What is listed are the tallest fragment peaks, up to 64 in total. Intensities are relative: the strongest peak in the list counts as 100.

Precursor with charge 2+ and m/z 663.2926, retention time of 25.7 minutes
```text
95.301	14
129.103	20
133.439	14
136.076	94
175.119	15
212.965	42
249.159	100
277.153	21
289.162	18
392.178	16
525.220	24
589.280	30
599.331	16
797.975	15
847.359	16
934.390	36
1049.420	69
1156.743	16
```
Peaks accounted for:
- 136.076: Imm-Y
- 175.119: y1
- 249.159: a2
- 277.153: b2
- 289.162: y2
- 392.178: b3
- 525.220: y8++
- 589.280: y4
- 847.359: y6
- 934.390: y7
- 1049.420: y8
First choice: YLDSEEYHNR
Confidence: 99%
Modifications: none
Explained intensity: 76%
Bond coverage: 6 of 9
Precursor neutral mass: 1324.571 Da
Residues the ladder does not order: Y1-L2, Y7-H8

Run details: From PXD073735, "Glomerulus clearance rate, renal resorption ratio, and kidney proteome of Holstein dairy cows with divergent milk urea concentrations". Biological source: Bos taurus. Sample details: strain: German Holstein; material: kidney cortex and medulla; medium: total mixed ration, 15% crude protein. Proteolysis was carried out with trypsin. MS/MS acquired on Q Exactive HF.